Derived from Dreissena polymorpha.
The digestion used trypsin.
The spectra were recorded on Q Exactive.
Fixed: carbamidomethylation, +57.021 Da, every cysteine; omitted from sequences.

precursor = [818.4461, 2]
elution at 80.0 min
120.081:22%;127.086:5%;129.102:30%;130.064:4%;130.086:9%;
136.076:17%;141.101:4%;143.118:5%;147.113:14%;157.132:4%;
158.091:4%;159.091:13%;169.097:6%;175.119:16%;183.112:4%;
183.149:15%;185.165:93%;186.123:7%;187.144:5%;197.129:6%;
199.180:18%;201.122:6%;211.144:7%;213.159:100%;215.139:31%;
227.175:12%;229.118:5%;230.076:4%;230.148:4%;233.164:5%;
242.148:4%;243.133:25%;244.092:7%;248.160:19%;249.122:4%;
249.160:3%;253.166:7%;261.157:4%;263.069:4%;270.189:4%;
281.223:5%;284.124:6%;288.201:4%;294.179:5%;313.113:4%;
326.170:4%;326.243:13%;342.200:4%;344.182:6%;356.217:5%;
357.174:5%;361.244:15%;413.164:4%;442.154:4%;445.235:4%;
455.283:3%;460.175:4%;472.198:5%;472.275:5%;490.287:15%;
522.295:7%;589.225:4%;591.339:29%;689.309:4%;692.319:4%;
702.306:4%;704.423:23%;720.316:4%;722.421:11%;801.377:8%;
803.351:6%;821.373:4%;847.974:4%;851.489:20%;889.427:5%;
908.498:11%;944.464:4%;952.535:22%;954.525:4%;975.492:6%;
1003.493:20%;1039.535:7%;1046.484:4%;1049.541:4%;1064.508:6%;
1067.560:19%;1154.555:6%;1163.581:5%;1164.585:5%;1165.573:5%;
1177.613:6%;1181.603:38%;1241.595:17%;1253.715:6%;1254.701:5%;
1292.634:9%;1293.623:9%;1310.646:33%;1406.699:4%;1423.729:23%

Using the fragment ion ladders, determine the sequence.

Converting the precursor at m/z 818.4461 (2+) to neutral mass gives 1634.878 Da.

y series, C-terminal end first, starting from the mass of water plus a proton (19.018):
y1 147.113: +128.095 = K
y2 248.160: +101.047 = T
y3 361.244: +113.084 = L/I
y4 490.287: +129.043 = E
y5 591.339: +101.052 = T
y6 704.423: +113.084 = L/I
y7 851.489: +147.066 = F
y8 952.535: +101.046 = T
y9 1067.560: +115.025 = D
y10 1181.603: +114.043 = N
y11 1310.646: +129.043 = E
y12 1423.729: +113.083 = L/I
From the final y ion to the full peptide (MH+): 212.16 = a gap, perhaps L/I + V

b series (read from the N-terminus; start 1.007, a proton):
b2 213.159: +212.152 = a gap, perhaps L/I + V
b3 326.243: +113.084 = L/I
b4 455.283: +129.040 = E

Putting the steps together: [212.152 Da]LENDTFLTELTK. This is not a full sequence. Any L could be I.

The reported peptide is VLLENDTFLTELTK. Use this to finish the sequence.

- VL: calculated 212.152, observed 212.152
Its calculated mass is 1634.877 Da, and the precursor gives 1634.878.

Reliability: 0.99
Peak identities: 120.081 = immonium F, 129.102 = y1-H2O, 130.086 = y1-NH3, 147.113 = y1, 185.165 = a2, 187.144 = internal-LT-CO, 197.129 = internal-LT-H2O, 199.180 = internal-LL-CO, 213.159 = b2, 215.139 = internal-LT, 227.175 = internal-LL, 230.076 = internal-ND, 230.148 = y2-H2O, 243.133 = internal-LE, 244.092 = internal-EN, 248.160 = y2, 249.122 = internal-TF, 326.170 = internal-LTE-H2O, 326.243 = b3, 344.182 = internal-LTE, 356.217 = internal-LLE, 357.174 = internal-LEN, 361.244 = y3, 455.283 = b4, 472.275 = y4-H2O, 490.287 = y4, 591.339 = y5, 704.423 = y6, 851.489 = y7, 952.535 = y8, 1049.541 = y9-H2O, 1067.560 = y9, 1164.585 = y10-NH3, 1181.603 = y10, 1292.634 = y11-H2O, 1293.623 = y11-NH3, 1310.646 = y11, 1406.699 = y12-NH3, 1423.729 = y12